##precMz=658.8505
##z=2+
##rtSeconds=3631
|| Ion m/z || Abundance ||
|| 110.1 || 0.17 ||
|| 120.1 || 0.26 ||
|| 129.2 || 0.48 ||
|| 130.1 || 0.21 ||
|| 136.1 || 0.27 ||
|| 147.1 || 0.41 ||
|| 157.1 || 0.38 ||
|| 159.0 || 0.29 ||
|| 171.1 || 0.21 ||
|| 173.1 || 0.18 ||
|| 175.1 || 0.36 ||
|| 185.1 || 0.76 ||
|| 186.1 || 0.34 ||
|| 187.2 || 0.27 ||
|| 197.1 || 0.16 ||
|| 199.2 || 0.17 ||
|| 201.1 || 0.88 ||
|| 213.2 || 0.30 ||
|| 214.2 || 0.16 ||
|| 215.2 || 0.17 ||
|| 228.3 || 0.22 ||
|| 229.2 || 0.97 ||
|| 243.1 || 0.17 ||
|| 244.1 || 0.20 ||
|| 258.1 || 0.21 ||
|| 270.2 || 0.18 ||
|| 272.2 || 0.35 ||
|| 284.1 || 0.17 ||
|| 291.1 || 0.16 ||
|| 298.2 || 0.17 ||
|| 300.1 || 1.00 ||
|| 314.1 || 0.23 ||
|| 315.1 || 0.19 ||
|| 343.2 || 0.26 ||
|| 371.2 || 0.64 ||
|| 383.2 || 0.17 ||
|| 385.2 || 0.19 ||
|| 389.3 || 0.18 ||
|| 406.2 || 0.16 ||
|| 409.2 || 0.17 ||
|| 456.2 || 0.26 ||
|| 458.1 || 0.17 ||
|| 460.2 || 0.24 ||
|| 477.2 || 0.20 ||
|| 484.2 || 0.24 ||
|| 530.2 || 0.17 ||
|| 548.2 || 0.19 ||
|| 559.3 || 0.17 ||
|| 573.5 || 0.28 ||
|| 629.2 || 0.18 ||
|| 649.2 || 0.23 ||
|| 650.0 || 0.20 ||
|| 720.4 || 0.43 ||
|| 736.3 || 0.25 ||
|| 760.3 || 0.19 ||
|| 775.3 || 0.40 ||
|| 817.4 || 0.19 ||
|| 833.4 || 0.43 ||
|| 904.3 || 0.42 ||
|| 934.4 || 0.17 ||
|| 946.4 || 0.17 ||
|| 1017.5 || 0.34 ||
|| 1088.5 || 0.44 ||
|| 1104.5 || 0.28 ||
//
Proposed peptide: VEALESEVAELK [0.99]
PTMs: none
Formula: C57H97N13O22
Theoretical neutral mass: 1315.6871 Da
Mass error: -0.5 ppm
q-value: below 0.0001
Assignments:
300.1  b3
229.2  b2
201.1  a2
371.2  y3-H2O
1088.5  y10
904.3  y8
147.1  y1
775.3  y7
272.2  a3
1017.5  y9
460.2  y4
385.2  a4
629.2  b6
389.3  y3
243.1  y2-NH3
559.3  y5

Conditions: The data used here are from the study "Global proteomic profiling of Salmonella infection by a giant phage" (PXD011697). This sample is of Salmonella phage SPN3US origin. Sample conditions: material: cells; medium: M9CA medium with glucose. Digested with trypsin. The data come from Orbitrap Fusion Lumos. Expect fragment mass errors of up to 0.5 m/z.